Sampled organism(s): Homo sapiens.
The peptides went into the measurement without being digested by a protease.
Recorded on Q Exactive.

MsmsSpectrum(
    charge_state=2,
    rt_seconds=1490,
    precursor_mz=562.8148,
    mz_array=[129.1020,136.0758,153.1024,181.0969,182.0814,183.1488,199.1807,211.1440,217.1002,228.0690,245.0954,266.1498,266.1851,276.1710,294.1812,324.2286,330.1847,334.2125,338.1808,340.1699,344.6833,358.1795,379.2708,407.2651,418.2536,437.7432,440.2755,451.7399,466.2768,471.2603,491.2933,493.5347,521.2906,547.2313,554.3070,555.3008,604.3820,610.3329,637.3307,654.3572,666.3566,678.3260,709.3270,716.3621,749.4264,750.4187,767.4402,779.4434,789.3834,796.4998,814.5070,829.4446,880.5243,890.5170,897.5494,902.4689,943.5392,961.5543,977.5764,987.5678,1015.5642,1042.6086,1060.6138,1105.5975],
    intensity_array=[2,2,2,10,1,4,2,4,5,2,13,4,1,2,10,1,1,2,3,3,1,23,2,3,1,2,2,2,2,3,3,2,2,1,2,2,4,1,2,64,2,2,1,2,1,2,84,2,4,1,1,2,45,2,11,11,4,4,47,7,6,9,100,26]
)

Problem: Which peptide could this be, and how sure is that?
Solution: {"M[Oxidation]PIITSKRY": "99%"}

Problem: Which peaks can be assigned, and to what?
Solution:
136.0758	immonium Y
181.0969	b(2)-CH4SO
182.0814	y(1)
183.1488	int. PI-CO
211.1440	int. PI
217.1002	a(2)
245.0954	b(2)
294.1812	b(3)-CH4SO
324.2286	int. PII
330.1847	a(3)
338.1808	y(2)
340.1699	b(3)-H2O
358.1795	b(3)
407.2651	b(4)-CH4SO
466.2768	y(3)
471.2603	b(4)
637.3307	y(5)-NH3
654.3572	y(5)
749.4264	y(6)-H2O
750.4187	y(6)-NH3
767.4402	y(6)
880.5243	y(7)
943.5392	b(8)
977.5764	y(8)

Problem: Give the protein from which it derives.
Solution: tRNA-splicing endonuclease subunit Sen2 (TSEN2, Q8NCE0), residues 96 to 104.

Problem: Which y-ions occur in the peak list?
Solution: y1, y2, y3, y5, y6, y7 and y8.

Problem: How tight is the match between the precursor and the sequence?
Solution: The theoretical value, m/z 562.8103, yields a relative error of +8.1 ppm.

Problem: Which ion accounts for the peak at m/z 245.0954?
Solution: m/z 245.0954 is due to b(2), that is, the first 2 residues (MP), charge 1+.